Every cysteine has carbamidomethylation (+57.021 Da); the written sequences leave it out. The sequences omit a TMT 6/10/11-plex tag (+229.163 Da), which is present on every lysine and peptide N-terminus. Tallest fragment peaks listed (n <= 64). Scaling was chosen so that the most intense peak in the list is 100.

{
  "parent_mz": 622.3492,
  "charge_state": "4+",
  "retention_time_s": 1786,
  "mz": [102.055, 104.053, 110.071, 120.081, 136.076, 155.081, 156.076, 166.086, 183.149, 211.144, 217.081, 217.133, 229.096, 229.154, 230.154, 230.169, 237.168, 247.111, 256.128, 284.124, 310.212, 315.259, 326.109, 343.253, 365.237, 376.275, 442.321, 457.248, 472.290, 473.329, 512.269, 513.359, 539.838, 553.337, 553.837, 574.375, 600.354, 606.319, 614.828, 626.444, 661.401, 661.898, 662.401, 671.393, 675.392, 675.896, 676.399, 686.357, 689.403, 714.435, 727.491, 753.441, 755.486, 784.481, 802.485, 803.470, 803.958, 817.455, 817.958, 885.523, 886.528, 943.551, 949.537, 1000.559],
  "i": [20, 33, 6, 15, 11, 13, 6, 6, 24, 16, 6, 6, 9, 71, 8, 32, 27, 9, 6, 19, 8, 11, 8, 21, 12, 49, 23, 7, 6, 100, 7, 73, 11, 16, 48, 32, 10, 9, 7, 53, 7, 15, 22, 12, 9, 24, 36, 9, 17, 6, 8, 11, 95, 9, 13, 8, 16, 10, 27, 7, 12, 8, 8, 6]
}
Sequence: IVALEMGGNNPIVM(+15.99)LDTPK
Reliability: 0.99
Other candidates: -
Chemical formula: C104[13C]8H190N24[15N]2O32S2 | Precursor error: -0.5 ppm | Explained intensity: 58% | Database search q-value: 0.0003 | Source protein: Succinylglutamate-semialdehyde dehydrogenase (astD, A0A5P6NB61) | Organism: Qipengyuania flava | Residues the ladder does not order: N9-M14
Annotation:
m/z 102.055: Imm-E
m/z 104.053: Imm-M
m/z 183.149: int. PI-CO
m/z 211.144: int. PI
m/z 217.081: int. DT
m/z 230.169: whole tag
m/z 237.168: y2++
m/z 247.111: int. VM(+15.99)
m/z 310.212: int. PIV
m/z 315.259: a1+
m/z 343.253: b1+
m/z 376.275: y1+
m/z 442.321: b2+
m/z 457.248: int. PIVM(+15.99)
m/z 473.329: y2+
m/z 513.359: b3+
m/z 574.375: y3+
m/z 626.444: b4+
m/z 671.393: y4-H2O+
m/z 689.403: y4+
m/z 727.491: a5+
m/z 755.486: b5+
m/z 784.481: y5-H2O+
m/z 802.485: y5+
m/z 885.523: y6-CH4SO+
m/z 886.528: b6+
m/z 943.551: b7+
m/z 1000.559: b8+

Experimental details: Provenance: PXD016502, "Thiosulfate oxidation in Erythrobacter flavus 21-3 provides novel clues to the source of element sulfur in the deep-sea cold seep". organism=Qipengyuania flava. The study asks how the cold-seep bacterium Erythrobacter flavus 21-3, which lacks the Sox complex, oxidises thiosulfate and makes zero-valent sulfur. TMT proteomics compared cells grown in 2216E medium with or without 40 mM thiosulfate, harvested at 18 h and 36 h, in three biological replicates. Candidate genes were then tested with knockout mutants. Cells lysed in 8 M urea with sonication, reduced, alkylated and digested with trypsin; TMT labelled; high-pH reversed-phase fractionation into 18 fractions; nanoLC-MS/MS on a Q Exactive Plus with an EASY-nLC 1000. Experimental condition: strain: 21-3; genome: CP032228; material: cells; genotype: wild type; medium: 2216E marine broth in artificial seawater. Enzymatic digestion was performed using trypsin. Tandem mass spectra were obtained on Q Exactive Plus by means of HCD fragmentation.